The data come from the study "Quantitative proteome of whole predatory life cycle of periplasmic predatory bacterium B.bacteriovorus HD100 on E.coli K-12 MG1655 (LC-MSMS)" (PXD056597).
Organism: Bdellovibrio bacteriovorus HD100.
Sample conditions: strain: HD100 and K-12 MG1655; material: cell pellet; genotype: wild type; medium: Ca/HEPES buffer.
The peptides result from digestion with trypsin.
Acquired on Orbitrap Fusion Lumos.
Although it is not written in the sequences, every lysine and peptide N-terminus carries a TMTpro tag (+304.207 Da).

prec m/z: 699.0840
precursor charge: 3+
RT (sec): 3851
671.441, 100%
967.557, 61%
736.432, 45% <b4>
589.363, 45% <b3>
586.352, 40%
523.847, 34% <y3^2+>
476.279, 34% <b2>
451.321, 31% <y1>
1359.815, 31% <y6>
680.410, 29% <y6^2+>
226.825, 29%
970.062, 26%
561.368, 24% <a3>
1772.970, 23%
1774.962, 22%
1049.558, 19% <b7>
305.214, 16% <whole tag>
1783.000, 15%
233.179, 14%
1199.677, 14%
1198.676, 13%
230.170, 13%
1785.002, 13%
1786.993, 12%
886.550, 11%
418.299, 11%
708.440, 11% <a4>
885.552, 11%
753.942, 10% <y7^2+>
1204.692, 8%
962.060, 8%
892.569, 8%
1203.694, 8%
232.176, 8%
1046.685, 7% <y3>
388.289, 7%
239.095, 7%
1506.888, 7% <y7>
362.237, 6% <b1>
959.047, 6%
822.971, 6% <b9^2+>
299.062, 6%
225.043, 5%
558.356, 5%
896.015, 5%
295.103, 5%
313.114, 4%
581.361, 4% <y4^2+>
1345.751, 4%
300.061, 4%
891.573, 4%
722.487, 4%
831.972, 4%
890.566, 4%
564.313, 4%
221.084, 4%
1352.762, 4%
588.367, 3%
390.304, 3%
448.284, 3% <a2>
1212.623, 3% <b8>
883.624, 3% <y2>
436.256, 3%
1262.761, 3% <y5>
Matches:
1) GNIFPTDYKK, 99%
Modifications: only the fixed ones | Chemical formula: C79[13C]21H158N16[15N]6O25 | Calculated monoisotopic mass: 2094.2295 Da | Mass error: +0.3 ppm | Intensity explained: 40% | Protein match: Uncharacterized protein (Bd0937, Q6MPC1) | Residues: 48-57 | Observed mass: 2094.230 Da